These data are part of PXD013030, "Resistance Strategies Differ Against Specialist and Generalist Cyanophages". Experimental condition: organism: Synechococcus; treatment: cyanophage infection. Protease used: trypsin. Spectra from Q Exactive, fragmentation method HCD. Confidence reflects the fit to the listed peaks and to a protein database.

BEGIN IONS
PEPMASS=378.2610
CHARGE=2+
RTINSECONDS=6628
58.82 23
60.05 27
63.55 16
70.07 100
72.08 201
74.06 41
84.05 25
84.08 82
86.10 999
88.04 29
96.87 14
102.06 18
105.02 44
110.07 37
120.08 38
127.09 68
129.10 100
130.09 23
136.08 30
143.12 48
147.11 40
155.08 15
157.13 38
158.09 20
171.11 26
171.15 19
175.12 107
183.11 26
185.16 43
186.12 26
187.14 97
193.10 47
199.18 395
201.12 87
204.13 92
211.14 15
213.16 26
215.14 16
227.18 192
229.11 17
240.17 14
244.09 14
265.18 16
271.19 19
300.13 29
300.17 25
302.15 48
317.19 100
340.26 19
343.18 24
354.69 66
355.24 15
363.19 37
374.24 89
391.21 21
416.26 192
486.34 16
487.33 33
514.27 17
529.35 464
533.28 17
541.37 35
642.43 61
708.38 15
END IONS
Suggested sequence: LLLVAAR [very strong, 99%]
Formula: C35H66N10O8; Share of listed intensity explained: 63%; Bond coverage: 5 of 6; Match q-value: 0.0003; Order not shown by the fragments: none
Ions assigned: 175.12: y1; 317.19: y3; 416.26: y4; 529.35: y5; 265.18: y5++; 642.43: y6; 227.18: b2; 340.26: b3; 158.09: y1-NH3; 300.17: y3-NH3; 199.18: a2; 143.12: int VA-CO; 171.11: int VA; 185.16: int LV-CO; 213.16: int LV; 72.08: V immonium; 86.10: L/I immonium